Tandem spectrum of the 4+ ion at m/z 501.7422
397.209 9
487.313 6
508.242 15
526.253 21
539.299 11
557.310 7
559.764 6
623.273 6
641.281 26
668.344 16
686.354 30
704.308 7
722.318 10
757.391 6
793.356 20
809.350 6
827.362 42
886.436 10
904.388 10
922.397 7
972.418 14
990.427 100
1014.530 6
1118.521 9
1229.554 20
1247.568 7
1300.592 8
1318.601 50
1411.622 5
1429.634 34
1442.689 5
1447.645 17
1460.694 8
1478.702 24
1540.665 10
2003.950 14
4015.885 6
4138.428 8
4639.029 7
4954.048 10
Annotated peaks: 397.21 y3 +YSK, 526.25 y4 +E, 641.28 y5 +D, 827.36 y6 +W, 990.43 y7 +Y, 1118.52 y8 +K, 559.76 y8²⁺, 1247.57 y9 +E, 1318.60 y10 +A, 1447.65 y11 +E, 557.31 b4, 686.35 b5 +E, 757.39 b6 +A, 886.44 b7 +E, 1014.53 b8 +K, 1478.70 b11 +YWD, 508.24 y4-H2O, 623.27 y5-H2O, 809.35 y6-H2O, 972.42 y7-H2O, 1229.55 y9-H2O, 1300.59 y10-H2O, 1429.63 y11-H2O, 539.30 b4-H2O, 668.34 b5-H2O, 1460.69 b11-H2O, 2003.95 prec
Candidates, best first:
1. KLWEEAEKYWDEYSK (99%)
Modified residues: none | Formula: C94H130N20O29 | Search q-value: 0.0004 | From protein: Uncharacterized protein (CD630_15810, Q186D6) | Location: 95-109 | Species: Clostridioides difficile | Order not shown by the fragments: K1-E4, Y13-K15

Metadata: organism=Clostridioides difficile 630. The sample: strain: 630; method: 15N metabolic labelling; ZIC-HILIC fractionation; nanoLC FT-ICR MS/MS. Digestion: trypsin.